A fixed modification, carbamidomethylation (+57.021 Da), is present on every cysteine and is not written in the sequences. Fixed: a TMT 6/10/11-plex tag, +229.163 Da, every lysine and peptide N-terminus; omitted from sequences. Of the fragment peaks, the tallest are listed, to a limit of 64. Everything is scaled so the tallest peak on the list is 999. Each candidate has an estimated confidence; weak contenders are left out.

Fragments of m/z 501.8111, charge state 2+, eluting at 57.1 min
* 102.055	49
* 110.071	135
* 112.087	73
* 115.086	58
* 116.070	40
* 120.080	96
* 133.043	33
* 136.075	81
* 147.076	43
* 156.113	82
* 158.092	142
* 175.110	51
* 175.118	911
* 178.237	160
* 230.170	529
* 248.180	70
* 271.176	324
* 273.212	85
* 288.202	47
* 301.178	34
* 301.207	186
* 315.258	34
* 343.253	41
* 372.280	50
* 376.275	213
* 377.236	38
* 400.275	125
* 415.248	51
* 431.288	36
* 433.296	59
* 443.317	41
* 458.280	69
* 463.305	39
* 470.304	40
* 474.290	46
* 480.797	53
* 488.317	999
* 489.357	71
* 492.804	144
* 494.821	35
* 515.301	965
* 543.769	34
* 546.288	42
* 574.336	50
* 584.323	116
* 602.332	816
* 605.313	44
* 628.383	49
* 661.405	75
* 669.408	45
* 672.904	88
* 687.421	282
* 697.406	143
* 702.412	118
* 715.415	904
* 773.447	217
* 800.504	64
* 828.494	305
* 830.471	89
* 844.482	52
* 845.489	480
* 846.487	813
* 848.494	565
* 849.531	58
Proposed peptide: AVDSILR
Confidence: 99%
Competing matches: none in contention
PTMs: only the fixed ones; Chemical formula: C41[13C]4H80N11[15N]O13; Calculated monoisotopic mass: 1001.6072 Da; Precursor mass error: +0.4 ppm; Share of listed intensity explained: 63%; Backbone bonds with an ion: 6 of 6; Protein: glycerophosphocholine cholinephosphodiesterase (ENPP6, A0ABI7WY19); Residues whose order the peaks leave open: none
What each peak is: imm R-NH3 (112.087) | y1-NH3 (158.092) | y1 (175.118) | intact tag (230.170) | y2-NH3 (271.176) | a1 (273.212) | y2 (288.202) | b1 (301.207) | a2 (372.280) | b2 (400.275) | y4-H2O (470.304) | y4 (488.317) | parent-H2O 2+ (492.804) | b3 (515.301) | a4 (574.336) | b4-H2O (584.323) | b4 (602.332) | a5 (687.421) | b5-H2O (697.406) | y6 (702.412) | b5 (715.415) | a6 (800.504) | b6 (828.494)

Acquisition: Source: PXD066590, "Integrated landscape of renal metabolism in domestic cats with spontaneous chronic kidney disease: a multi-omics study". Sample species: Felis catus. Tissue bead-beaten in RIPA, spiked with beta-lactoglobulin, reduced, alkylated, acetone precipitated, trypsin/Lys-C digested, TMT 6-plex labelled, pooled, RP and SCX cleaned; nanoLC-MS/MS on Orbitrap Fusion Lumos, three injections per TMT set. Sample conditions: material: kidney cortex. For digestion, trypsin was used. Acquisition was done on Orbitrap Fusion Lumos.